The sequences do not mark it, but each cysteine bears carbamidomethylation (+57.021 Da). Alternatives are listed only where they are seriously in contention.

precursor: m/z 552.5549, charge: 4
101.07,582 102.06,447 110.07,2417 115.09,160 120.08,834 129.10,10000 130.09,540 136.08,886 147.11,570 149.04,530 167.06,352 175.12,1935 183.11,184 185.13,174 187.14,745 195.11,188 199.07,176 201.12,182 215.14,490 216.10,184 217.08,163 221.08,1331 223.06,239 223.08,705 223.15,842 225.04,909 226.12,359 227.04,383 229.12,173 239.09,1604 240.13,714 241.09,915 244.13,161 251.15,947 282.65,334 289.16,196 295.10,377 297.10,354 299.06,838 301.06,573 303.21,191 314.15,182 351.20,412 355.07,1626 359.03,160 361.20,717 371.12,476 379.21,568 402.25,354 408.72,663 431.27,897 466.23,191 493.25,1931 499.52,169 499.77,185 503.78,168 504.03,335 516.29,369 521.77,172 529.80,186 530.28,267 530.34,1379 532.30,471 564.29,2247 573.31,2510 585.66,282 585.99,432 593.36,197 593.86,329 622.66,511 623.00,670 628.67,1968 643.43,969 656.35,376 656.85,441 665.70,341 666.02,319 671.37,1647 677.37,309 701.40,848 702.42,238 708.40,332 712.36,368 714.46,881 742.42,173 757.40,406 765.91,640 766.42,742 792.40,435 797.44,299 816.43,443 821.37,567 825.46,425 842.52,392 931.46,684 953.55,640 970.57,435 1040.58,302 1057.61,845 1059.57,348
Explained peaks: 101.07 (Q immonium); 102.06 (E immonium); 110.07 (H immonium); 175.12 (y1); 223.15 (a2); 251.15 (b2); 282.65 (b5++); 303.21 (y2); 314.15 (int QNA); 361.20 (b3-H2O); 379.21 (b3); 431.27 (y3); 493.25 (b4); 530.34 (y4); 564.29 (b5); 593.36 (y10++); 643.43 (y5); 677.37 (b6); 708.40 (y12++); 714.46 (y6); 757.40 (y13-NH3++); 765.91 (y13++); 766.42 (y13++ M+1); 792.40 (b7); 842.52 (y7); 953.55 (y8-NH3); 970.57 (y8); 1040.58 (y9-NH3); 1057.61 (y9)
Possible identities:
1. HIQNAIDTEKSQQALVQKR - near certain
Elemental formula: C93H159N31O31; Monoisotopic mass: 2206.1818 Da; Protein's organism: Homo sapiens; Observed mass: 2206.190 Da; Order taken from the database: H1-I2, T8-E9

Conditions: Taxonomy: Homo sapiens. Sample conditions: material: primary fibroblasts; treatment: interleukin 1-beta; extract: cytoplasmic fraction; method: Q Exactive, data-dependent, label-free. The fragments were produced by HCD.